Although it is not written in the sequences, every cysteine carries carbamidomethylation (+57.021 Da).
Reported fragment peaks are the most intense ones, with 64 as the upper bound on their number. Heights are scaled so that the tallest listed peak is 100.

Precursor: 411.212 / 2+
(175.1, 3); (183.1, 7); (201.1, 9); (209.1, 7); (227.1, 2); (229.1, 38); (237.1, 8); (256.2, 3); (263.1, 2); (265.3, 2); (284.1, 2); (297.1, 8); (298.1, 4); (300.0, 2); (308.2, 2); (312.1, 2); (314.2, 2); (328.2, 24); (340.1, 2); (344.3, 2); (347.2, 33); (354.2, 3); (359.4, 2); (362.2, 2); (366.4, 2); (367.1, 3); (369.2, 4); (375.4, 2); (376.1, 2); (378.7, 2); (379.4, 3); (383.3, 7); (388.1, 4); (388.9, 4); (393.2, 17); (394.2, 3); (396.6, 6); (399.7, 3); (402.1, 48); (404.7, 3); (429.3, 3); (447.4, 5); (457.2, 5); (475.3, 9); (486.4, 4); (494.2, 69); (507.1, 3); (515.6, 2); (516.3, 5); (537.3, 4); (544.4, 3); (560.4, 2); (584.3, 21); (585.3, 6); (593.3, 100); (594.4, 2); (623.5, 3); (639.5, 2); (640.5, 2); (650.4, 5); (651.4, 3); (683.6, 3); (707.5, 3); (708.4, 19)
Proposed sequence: IDVFGDR
Conf.: high
Calculated mass: 820.4079 Da; Bonds covered: 5 of 6; Protein: RNA 2',3'-cyclic phosphodiesterase (ytlP, O34570); Taxon: Bacillus subtilis; Measured neutral mass: 820.409 Da
Annotation:
- 593.3: y5
- 494.2: y4
- 402.1: prec-H2O 2+
- 229.1: b2
- 347.2: y3
- 328.2: b3
- 708.4: y6
- 201.1: a2
- 475.3: b4
- 457.2: b4-H2O
- 175.1: y1
- 594.4: y5 13C

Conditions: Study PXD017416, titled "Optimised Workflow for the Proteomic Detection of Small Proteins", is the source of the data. organism=Bacillus subtilis subsp. subtilis str. 168. Sample conditions: strain: 168 trp+; material: cells; extract: trypsin digest; method: LTQ Orbitrap Elite, CID. Protease: trypsin. The fragmentation method was CID. Fragment tolerance: 0.5 m/z.